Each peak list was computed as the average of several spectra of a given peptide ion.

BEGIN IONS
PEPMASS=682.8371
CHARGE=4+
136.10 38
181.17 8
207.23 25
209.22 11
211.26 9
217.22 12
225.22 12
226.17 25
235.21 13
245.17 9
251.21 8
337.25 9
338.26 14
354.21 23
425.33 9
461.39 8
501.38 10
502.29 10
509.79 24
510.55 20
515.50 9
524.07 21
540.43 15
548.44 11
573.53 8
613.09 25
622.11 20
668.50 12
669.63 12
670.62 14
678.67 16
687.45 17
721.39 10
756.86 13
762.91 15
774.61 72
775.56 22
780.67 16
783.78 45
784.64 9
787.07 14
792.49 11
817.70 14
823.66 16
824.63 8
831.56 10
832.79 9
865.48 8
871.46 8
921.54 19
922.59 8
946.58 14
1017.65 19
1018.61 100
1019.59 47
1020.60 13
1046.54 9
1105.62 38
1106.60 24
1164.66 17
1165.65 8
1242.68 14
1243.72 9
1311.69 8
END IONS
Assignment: ENQAAEHFHVPLLHSPFSFTTYR
Probability: 99%
Molecular formula: C126H178N34O35
Theoretical neutral mass: 2727.3194 Da
Explained intensity: 53%
Backbone bonds with an ion: 10 of 22
Residues whose order the peaks leave open: E1-A4, A5-V10, P11-L13, Y22-R23
Fragment assignments: {"136.10": "imm Y", "226.17": "b2-H2O", "338.26": "y2", "354.21": "b3-H2O", "425.33": "b4-H2O", "461.39": "y7^2", "540.43": "y4", "573.53": "b10-H2O^2", "622.11": "y10^2 or b11-H2O^2", "687.45": "y5", "762.91": "y19^3", "774.61": "y6", "775.56": "y6+i", "783.78": "y13^2", "921.54": "y7", "922.59": "y7+i", "1018.61": "y8", "1019.59": "y8+i", "1046.54": "b9-H2O", "1105.62": "y9", "1106.60": "y9+i", "1242.68": "y10", "1243.72": "y10+i"}

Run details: Species: Zea mays. The peptide ions were fragmented by HCD. Fragments were measured at unit resolution, so match them within 0.5 m/z.